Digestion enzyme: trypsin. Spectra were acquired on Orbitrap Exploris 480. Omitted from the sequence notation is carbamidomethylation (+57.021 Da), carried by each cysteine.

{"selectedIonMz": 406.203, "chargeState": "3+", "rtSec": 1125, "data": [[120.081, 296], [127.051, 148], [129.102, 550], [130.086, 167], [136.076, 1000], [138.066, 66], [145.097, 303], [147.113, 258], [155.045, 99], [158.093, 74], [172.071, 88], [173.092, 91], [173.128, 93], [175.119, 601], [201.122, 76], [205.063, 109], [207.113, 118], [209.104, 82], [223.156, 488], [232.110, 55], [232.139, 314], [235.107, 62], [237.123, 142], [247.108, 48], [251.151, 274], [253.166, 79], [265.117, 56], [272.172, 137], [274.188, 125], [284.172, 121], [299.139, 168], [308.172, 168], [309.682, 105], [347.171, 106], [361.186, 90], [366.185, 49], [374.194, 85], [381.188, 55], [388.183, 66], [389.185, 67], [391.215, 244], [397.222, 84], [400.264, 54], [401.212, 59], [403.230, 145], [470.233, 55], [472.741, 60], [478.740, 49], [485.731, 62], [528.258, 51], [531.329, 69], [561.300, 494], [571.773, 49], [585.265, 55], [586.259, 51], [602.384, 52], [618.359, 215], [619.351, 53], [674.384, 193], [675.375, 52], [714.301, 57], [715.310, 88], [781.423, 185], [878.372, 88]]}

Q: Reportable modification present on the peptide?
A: The answer is no.

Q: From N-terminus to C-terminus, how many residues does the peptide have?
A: It has 10 residues.

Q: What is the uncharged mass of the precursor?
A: By the relation M = (m/z − 1.00728) × 3, M is 1215.587 Da.

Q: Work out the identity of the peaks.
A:
175.119: y1
274.188: y2
403.230: y3
531.329: y4
618.359: y5
309.682: y5++
781.423: y6
391.215: y6++
472.741: y7++
172.071: b2
158.093: y1-NH3
571.773: y9-NH3++
155.045: b2-NH3
136.076: immonium Y

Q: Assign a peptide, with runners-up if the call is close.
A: GNTYYSKEVR
Confidence: confident, 99%
Other candidates: nothing close

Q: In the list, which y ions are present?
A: y1, y2, y3, y4, y5, y6 and y7.